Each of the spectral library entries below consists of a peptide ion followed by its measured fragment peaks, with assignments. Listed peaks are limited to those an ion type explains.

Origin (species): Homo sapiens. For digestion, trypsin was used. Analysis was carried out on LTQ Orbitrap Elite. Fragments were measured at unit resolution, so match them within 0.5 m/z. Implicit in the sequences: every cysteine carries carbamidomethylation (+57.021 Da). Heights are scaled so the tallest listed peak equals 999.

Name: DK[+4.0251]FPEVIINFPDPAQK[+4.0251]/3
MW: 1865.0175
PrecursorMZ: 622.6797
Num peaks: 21
330.23 121 y6^2
417.39 83 b7^2
447.29 63 y4
473.74 148 b8^2
517.63 131 y9^2
522.03 113 b9-18^2
530.81 191 b9^2
604.44 999 b10^2
659.38 716 y6
660.40 207 y6+i
720.58 158 b6
806.56 138 y7
807.54 63 y7+i
810.31 63 y14^2
833.56 231 b7
834.66 87 b7+i
858.81 119 b15^2
920.59 161 y8
921.57 53 y8+i
946.65 83 b8
1060.71 57 b9
Match confidence: high, 99%

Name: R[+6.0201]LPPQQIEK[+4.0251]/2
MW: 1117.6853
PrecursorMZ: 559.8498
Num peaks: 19
248.10 62 a2
262.03 106 y2-18
276.09 157 b2
280.09 61 y2
299.64 77 b5^2
393.24 68 y3
484.80 113 b8^2
550.84 999 parent-18^2
598.32 160 b5
726.38 308 b6
727.41 85 b6+i
811.46 134 a7
839.47 301 b7
840.49 129 b7+i
843.50 180 y7
844.50 80 y7+i
956.52 56 y8
968.55 326 b8
969.52 146 b8+i
Match confidence: high, 99%

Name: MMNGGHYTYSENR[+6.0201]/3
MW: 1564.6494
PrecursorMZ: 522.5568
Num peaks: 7
235.02 117 a2
263.05 149 b2
595.69 111 y10^2
652.46 999 y11^2
674.39 71 y5
718.00 474 y12^2
775.34 26 y6
Match confidence: high, 99%

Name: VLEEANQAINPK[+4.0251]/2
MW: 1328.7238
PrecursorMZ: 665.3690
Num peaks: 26
248.11 460 y2
342.30 107 b3
345.17 126 y3-17
362.20 999 y3
471.26 112 b4
475.29 190 y4
542.41 261 b5
546.31 255 y5
550.47 122 y10-18^2
559.26 335 y10^2
615.97 190 y11^2
767.40 105 b7-17
784.41 148 b7
788.47 444 y7
789.41 105 y7+i
838.47 144 b8-17
855.43 154 b8
859.54 240 y8
951.54 341 b9-17
968.54 846 b9
969.55 193 b9+i
988.57 361 y9
1065.56 170 b10-17
1082.57 745 b10
1083.52 217 b10+i
1117.63 400 y10
Match confidence: high, 99%

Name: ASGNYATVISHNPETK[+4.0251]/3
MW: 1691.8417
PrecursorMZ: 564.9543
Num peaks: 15
252.17 18 y2
330.12 13 b4
476.13 32 b5-17
493.25 36 b5
541.49 109 y15^3
546.35 48 b6-18
547.26 67 b6-17
599.52 88 b12-18^2
601.02 273 y11^2
682.60 157 y12^2
721.71 39 b14^2
739.63 95 y13^2
768.13 999 y14^2
811.63 267 y15^2
816.67 227 y7
Match confidence: high, 99%